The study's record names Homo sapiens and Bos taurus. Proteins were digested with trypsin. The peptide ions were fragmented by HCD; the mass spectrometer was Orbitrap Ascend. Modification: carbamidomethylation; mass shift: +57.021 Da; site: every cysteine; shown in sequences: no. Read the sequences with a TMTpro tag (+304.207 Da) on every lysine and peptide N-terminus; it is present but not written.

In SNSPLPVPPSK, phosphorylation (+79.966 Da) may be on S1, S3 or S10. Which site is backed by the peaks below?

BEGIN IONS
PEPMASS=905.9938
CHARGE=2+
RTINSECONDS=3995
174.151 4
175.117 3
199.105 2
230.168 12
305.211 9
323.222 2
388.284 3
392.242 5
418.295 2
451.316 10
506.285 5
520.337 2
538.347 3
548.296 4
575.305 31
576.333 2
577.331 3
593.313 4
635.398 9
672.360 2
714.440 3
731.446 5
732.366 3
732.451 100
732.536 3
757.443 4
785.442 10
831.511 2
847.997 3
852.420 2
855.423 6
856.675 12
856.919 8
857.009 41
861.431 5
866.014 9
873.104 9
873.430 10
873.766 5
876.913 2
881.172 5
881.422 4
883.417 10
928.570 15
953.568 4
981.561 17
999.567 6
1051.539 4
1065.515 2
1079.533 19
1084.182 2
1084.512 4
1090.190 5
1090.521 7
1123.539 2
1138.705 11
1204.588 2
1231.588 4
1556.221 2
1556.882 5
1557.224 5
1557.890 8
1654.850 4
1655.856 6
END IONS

On the basis of b1 at 392.242 and b2 at 506.285, the site that fits is S3, not S1. A modification at S3 accounts for y4 at 732.451, y6 at 928.570 and b7 at 1079.533, whereas one at S10 does not. The modification resides on S3; written in full, SNS(ph)PLPVPPSK.

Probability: 0.99
Peak assignments: y1 451.316 | y2 538.347 | y3 635.398 | y4 732.451 | y5 831.511 | y6 928.570 | y8 1138.705 | b1 392.242 | b2 506.285 | b5 883.417 | b7 1079.533 | y2-H2O 520.337 | y4-H2O 714.440 | b3-H3PO4 575.305 | b4-H3PO4 672.360 | b5-H3PO4 785.442 | b7-H3PO4 981.561 | a5 855.423 | a7 1051.539 | p-H3PO4^2 857.009 | cleaved tag 305.211